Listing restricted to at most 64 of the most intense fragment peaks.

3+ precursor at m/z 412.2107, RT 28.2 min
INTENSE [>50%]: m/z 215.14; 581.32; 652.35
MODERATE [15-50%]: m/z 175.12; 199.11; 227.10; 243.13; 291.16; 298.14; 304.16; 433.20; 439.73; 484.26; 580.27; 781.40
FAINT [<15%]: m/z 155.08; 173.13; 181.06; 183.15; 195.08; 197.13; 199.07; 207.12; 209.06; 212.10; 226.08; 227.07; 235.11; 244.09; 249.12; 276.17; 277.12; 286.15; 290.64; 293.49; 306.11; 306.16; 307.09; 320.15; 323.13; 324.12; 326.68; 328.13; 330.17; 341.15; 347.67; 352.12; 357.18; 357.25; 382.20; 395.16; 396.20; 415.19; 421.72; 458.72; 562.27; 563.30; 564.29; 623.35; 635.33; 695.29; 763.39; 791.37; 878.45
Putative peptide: LENPEAPAHTR [confident]
Formula: C52H83N17O18
Theoretical neutral mass: 1233.6102 Da
Matched intensity: 66%
Source protein: Probable aldehyde dehydrogenase (PA2378, Q9I1A1)
Position in protein: 520-530
Observed mass: 1233.610 Da
Matched peaks: y1 = 175.12, internal PE-CO = 199.11, y3^2 = 207.12, internal NP = 212.10, a2 = 215.14, internal EN-H2O = 226.08, internal PE = 227.10, b2 = 243.13, internal EN = 244.09, y2 = 276.17, y5^2 = 291.16, y8^3 = 293.49, internal PEA = 298.14, internal PAH = 306.16, internal ENP-H2O = 323.13, y6^2 = 326.68, internal ENP = 341.15, b3 = 357.18, y7-H2O^2 = 382.20, y3-NH3 = 396.20, y8^2 = 439.73, y4 = 484.26, y5-NH3 = 564.29, y5 = 581.32, y6-NH3 = 635.33, y6 = 652.35, y7-H2O = 763.39, y7 = 781.40, y8 = 878.45

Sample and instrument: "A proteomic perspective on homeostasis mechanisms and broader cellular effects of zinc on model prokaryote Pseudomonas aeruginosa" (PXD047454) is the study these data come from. The sample was sourced from Pseudomonas aeruginosa PAO1. Conditions of this sample: material: cells; medium: M9 minimal medium; time: 16 h (mid-log phase). Proteins were cut into peptides with trypsin. The measurements were made on Q Exactive.